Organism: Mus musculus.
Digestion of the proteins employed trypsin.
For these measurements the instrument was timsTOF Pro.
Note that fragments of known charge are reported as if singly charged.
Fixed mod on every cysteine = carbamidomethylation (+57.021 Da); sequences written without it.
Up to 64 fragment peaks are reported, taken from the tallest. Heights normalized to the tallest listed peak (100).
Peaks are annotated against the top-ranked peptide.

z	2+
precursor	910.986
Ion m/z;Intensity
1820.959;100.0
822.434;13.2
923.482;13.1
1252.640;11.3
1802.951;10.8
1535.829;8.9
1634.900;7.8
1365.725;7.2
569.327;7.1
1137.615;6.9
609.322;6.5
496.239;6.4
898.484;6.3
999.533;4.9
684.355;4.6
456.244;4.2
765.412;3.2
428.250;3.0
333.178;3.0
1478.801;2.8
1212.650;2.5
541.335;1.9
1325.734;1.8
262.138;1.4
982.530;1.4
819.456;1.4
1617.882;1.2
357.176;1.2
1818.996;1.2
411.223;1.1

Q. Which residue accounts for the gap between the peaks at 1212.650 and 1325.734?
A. Peak-to-peak difference 113.084; matches leucine or isoleucine (L/I), residue mass 113.084.

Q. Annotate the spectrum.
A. 1820.959 parent; 822.434 y8; 923.482 y9; 1252.640 y11; 1535.829 y14; 1634.900 y15; 1365.725 y12; 569.327 b6; 1137.615 y10; 609.322 y5; 496.239 y4; 898.484 b8; 999.533 b9; 684.355 b7; 456.244 b5; 765.412 y7; 428.250 a5; 333.178 y3; 1478.801 y13; 1212.650 b12; 541.335 a6; 1325.734 b13; 262.138 y2; 1617.882 y15-NH3

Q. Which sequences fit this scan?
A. GEVGLLDK[+86.0368]TGGVLYADK
ID confidence: 0.90

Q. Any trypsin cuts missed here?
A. No.

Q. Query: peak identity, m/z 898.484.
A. The ion b8 gives the peak at m/z 898.484; it corresponds to the first 8 residues (GEVGLLDK), charge 1+.

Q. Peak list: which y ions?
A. y2, y3, y4, y5, y7, y8, y9, y10, y11, y12, y13, y14 and y15.